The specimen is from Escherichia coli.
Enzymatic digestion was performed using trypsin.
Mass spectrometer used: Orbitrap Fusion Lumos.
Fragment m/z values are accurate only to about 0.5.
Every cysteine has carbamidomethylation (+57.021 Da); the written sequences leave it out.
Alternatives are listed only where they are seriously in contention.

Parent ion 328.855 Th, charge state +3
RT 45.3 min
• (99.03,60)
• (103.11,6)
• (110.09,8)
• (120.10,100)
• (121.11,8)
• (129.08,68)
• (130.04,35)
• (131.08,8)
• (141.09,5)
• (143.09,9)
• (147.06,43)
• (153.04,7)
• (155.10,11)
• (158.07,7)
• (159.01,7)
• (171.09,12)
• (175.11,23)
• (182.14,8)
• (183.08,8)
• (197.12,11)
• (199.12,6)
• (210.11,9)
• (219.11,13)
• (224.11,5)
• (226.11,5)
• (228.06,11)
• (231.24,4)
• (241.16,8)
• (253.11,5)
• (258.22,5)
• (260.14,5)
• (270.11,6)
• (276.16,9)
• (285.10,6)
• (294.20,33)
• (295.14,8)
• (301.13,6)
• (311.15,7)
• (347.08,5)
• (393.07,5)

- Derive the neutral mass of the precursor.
  983.543 Da = 3 × (m/z − 1.00728).

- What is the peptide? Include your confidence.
  1. FKASSAVFK | 0.90

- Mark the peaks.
  147.06 (y1); 294.20 (y2); 197.12 (y3++); 129.08 (y1-H2O); 276.16 (b2 or y5++); 120.10 (immonium F)

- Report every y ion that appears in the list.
  y1, y2 and y3.

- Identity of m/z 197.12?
  The annotation at m/z 197.12 is y3++, which stands for the last 3 residues (VFK), charge 2+.